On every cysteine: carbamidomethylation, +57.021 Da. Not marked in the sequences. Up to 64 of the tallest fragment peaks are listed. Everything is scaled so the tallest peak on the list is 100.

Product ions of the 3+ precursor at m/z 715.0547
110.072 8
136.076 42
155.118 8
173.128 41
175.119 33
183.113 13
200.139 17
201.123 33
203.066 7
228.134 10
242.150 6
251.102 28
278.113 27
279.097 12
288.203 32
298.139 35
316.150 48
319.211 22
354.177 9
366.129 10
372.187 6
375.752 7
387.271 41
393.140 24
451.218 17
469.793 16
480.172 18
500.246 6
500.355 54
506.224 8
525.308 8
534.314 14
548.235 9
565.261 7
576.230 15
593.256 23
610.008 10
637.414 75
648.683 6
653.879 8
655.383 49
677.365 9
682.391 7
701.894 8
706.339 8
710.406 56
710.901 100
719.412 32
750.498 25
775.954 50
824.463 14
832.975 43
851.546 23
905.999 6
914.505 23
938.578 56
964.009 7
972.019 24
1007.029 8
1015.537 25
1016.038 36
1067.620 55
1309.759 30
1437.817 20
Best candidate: LSDYNIQK(gg)ESTLHLVLR
Probability correct: 99%
Chemical formula: C94H155N27O30
Calculated mass: 2142.1433 Da
Mass error: -0.5 ppm
Bond coverage: 16 of 16
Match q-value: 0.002
Observed mass: 2142.142 Da
Cleavage: one end was not made by the enzyme
Peak assignments: 110.07 imm. H, 136.08 imm. Y, 173.13 a2, 175.12 y1, 183.11 b2-18, 200.14 internal NI-28, 201.12 b2, 203.07 internal SD, 228.13 internal NI, 242.15 internal IQ, 251.10 internal DY-28, 278.11 internal YN, 279.10 internal DY, 288.20 y2, 298.14 b3-18, 316.15 b3, 319.21 y5^2, 354.18 internal K(gg)E-18, 366.13 internal SDY, 372.19 internal K(gg)E, 375.75 y6^2, 387.27 y3, 393.14 internal DYN, 469.79 y8^2, 480.17 internal SDYN, 500.25 internal QK(gg)E, 500.36 y4, 506.22 internal DYNI, 525.31 y9-18^2, 534.31 y9^2, 565.26 a5, 576.23 b5-17, 593.26 b5, 610.01 y14^3, 637.41 y5, 655.38 y10^2, 677.37 y16^3, 706.34 b6, 710.41 y11-18^2, 710.90 y11-17^2, 719.41 y11^2, 750.50 y6, 775.95 y12^2, 824.46 y13-17^2, 832.98 y13^2, 851.55 y7, 906.00 y14-17^2, 914.51 y14^2, 938.58 y8, 972.02 y15^2, 1007.03 y16-17^2, 1015.54 y16^2, 1016.04 y16^2 iso1, 1067.62 y9, 1309.76 y10, 1437.82 y11

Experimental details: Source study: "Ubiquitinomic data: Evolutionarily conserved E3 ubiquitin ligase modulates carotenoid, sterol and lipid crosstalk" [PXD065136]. Taxonomy: Phaffia rhodozyma. Sample conditions: strain: CBS 6938; genotype: wild type; material: cells; time: 12 h culture; extract: K-ε-GG ubiquitin remnant peptide enrichment. Proteolytic enzyme: trypsin. MS instrument: Q Exactive HF-X | fragmentation: HCD.